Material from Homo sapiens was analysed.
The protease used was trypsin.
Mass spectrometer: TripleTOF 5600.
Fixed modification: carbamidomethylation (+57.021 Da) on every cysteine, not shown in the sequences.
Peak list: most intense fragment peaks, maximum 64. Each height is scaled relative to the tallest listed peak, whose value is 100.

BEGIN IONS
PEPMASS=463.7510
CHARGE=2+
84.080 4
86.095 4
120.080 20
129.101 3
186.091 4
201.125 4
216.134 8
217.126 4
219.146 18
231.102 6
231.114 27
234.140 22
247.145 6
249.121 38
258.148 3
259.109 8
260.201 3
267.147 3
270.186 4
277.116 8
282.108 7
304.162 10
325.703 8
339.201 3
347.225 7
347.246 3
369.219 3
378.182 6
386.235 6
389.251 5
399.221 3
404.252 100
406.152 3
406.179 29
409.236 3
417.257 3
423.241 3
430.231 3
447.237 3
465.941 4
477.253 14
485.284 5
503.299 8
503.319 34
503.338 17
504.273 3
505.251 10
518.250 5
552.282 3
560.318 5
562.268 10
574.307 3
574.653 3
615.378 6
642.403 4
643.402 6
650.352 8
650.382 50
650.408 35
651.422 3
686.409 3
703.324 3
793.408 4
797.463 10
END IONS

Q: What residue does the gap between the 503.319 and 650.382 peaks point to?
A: Difference 147.063, in line with phenylalanine (F) (residue mass 147.068).

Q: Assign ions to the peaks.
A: y3 +LSK = 347.225; y4 +G = 404.252; y5 +V = 503.319; y6 +F = 650.382; y6(2+) = 325.703; y7 +F = 797.463; b2 +EF = 277.116; y1-H2O = 129.101; y2-H2O = 216.134; y4-H2O = 386.235; b2-H2O = 259.109; b3-H2O = 406.179; b4-H2O = 505.251; b5-H2O = 562.268; a2 = 249.121; int(LS) = 201.125; int(FV) = 247.145; immonium K-NH3 = 84.080; immonium L/I = 86.095; immonium F = 120.080

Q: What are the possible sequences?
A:
#1 EFFVGLSK | 99%

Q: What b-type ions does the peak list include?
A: b2.